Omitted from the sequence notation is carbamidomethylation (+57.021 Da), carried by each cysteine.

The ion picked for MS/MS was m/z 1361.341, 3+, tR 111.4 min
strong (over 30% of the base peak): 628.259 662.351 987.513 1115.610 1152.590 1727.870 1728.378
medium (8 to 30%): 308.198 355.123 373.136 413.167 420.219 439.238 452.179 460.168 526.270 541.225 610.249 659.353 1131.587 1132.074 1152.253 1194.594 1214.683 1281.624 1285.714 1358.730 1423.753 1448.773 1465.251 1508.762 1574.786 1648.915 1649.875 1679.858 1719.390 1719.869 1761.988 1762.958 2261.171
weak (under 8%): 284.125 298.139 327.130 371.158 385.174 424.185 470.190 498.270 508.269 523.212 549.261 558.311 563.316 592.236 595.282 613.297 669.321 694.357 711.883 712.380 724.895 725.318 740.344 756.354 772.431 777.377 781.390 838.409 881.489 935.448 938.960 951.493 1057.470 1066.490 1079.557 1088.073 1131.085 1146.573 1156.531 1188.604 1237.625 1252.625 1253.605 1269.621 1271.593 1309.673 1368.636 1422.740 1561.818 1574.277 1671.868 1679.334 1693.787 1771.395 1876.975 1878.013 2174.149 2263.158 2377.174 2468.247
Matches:
* EGADPASPPIMSPSQLQDSPAEDLSLYAVKPLDLESASR (near certain)
Calculated monoisotopic mass: 4080.9838 Da
Share of listed intensity explained: 66%
Backbone bonds with an ion: 24 of 38
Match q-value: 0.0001
Protein match: Vanin C-terminal domain-containing protein (A0A8R2M9T4)
Position in protein: 225-263
Organism: Bombyx mori
Observed mass: 4081.001 Da
Order not fixed by the main ion series: E1-D4, P9-I10, P13-L16, P20-E22, S25-L26, P31-L32, S36-R39
Matched peaks: 420.219: y4; 549.261: y5; 662.351: y6; 777.377: y7; 987.513: y9; 1115.610: y10; 558.311: y10^2; 1214.683: y11; 1285.714: y12; 1448.773: y13; 724.895: y13^2; 1648.915: y15; 1761.988: y16; 881.489: y16^2; 1876.975: y17; 2174.149: y20; 2261.171: y21; 1131.085: y21^2; 1188.604: y22^2; 1252.625: y23^2; 1465.251: y27^2; 1508.762: y28^2; 1574.277: y29^2; 1679.334: y31^2; 1727.870: y32^2; 1771.395: y33^2; 373.136: b4; 470.190: b5; 541.225: b6; 628.259: b7; 725.318: b8; 935.448: b10; 1066.490: b11; 772.431: y14-H2O^2; 1719.390: y32-NH3^2; 355.123: b4-H2O; 452.179: b5-H2O; 523.212: b6-H2O; 610.249: b7-H2O; 284.125: internal ADP; 298.139: internal PAE; 308.198: internal PPI; 371.158: internal DPAS; 385.174: internal SPAE; 413.167: internal PAED; 439.238: internal PPIM; 526.270: internal PPIMS; 563.316: internal PASPPI; 669.321: internal PSQLQD; 1574.786: y29^2 13C; 1728.378: y32^2 13C

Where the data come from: The sample was taken from Bombyx mori. Sample conditions: material: whole animal; time: egg, freshly laid (white); stage: egg. Protein digestion was performed with trypsin. Peptides were fragmented with HCD and the spectra were recorded on Orbitrap Exploris 480.